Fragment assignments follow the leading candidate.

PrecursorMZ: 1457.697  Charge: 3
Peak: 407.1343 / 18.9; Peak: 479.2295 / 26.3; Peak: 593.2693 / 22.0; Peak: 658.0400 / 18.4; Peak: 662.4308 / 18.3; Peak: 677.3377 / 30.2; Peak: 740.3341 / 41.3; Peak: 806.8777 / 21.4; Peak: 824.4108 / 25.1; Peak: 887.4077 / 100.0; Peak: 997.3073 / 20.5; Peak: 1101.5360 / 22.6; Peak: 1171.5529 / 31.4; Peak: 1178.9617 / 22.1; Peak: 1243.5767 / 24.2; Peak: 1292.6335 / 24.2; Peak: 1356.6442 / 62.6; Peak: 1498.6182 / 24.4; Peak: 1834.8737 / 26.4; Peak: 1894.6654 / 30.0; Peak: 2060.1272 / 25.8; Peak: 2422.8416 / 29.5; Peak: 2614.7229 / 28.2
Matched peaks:
| m/z | ion |
|---|---|
| 479.2295 | y4 |
| 593.2693 | y5 |
| 740.3341 | y6 |
| 887.4077 | y7 |
| 1171.5529 | y10 |
| 1356.6442 | y12 |
| 1292.6335 | y12-CH4SO |
Shortlist:
  VLSTIGSQTNYGTNTNFPNMQQQLTYLNAANVFFNAM(+15.99)NK - 0.60
  anything else - 0.40

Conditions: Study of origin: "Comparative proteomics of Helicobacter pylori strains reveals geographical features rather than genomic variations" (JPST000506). Experimental condition: organism: Helicobacter pylori. Enzyme used for proteolysis: trypsin.